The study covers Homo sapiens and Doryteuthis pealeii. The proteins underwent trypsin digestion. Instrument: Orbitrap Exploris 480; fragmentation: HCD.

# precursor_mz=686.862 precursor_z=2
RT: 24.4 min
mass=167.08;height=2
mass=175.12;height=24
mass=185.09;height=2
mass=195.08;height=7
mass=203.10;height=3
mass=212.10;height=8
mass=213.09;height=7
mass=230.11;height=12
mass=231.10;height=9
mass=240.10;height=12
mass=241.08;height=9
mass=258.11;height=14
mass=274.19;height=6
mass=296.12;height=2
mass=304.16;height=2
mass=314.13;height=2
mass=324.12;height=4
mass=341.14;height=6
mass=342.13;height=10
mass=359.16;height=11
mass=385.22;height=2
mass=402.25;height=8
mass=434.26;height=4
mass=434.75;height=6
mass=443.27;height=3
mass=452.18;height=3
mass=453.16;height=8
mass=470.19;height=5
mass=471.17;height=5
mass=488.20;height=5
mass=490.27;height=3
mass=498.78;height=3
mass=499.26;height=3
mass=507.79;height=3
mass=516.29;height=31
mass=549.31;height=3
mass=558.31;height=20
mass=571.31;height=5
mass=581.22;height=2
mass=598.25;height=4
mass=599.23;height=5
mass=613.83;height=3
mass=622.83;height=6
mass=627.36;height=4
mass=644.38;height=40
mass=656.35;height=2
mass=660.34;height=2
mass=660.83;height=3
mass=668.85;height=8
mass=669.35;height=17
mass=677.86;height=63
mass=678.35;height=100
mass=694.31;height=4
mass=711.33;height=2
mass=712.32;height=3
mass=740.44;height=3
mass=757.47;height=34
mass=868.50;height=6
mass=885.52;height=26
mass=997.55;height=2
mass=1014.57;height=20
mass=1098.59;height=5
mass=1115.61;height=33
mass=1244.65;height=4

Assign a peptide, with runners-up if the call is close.
  QETEQLKNQVR | near certain, 99%

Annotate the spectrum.
175.12 y1
203.10 int ET-CO
213.09 int ET-H2O
230.11 a2
231.10 int ET
240.10 b2-H2O
241.08 b2-NH3
258.11 b2
274.19 y2
341.14 b3-H2O
342.13 b3-NH3
359.16 b3
385.22 y3-NH3
402.25 y3
434.75 y7-NH3(2+)
443.27 y7(2+)
470.19 b4-H2O
471.17 b4-NH3
488.20 b4
498.78 y8-H2O(2+)
499.26 y4-NH3
507.79 y8(2+)
516.29 y4
549.31 y9-H2O(2+)
558.31 y9(2+)
598.25 b5-H2O
599.23 b5-NH3
613.83 y10-H2O(2+)
622.83 y10(2+)
627.36 y5-NH3
644.38 y5
677.86 precursor-H2O(2+)
678.35 precursor-NH3(2+)
711.33 b6-H2O
712.32 b6-NH3
740.44 y6-NH3
757.47 y6
868.50 y7-NH3
885.52 y7
997.55 y8-NH3
1014.57 y8
1098.59 y9-NH3
1115.61 y9
1244.65 y10

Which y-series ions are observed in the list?
y1, y2, y3, y4, y5, y6, y7, y8, y9 and y10.

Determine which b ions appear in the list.
b2, b3 and b4.